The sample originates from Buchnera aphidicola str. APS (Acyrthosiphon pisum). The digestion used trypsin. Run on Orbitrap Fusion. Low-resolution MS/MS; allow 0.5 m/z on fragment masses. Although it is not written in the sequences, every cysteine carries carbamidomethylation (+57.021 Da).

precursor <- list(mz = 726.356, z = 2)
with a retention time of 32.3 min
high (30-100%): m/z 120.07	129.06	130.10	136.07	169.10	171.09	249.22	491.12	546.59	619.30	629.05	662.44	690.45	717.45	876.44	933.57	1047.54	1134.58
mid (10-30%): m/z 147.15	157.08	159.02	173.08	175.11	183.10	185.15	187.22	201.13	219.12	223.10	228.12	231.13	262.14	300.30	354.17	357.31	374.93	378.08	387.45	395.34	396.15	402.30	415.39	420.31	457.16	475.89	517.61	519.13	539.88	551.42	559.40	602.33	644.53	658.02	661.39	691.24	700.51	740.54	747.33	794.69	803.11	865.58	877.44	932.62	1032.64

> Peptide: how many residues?
Number of residues: 14.

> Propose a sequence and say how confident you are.
LGFSNGWAQAGTSR (prob. 99%)

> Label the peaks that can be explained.
120.07 immonium F, 157.08 y1-H2O, 159.02 immonium W, 171.09 b2, 175.11 y1, 262.14 y2, 420.31 y4, 491.12 y5, 519.13 b5, 602.33 y6-NH3, 619.30 y6, 690.45 y7, 717.45 precursor-H2O(2+), 876.44 y8, 877.44 y8+i, 933.57 y9, 1032.64 b10, 1047.54 y10, 1134.58 y11

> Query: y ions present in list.
y1, y2, y4, y5, y6, y7, y8, y9, y10 and y11.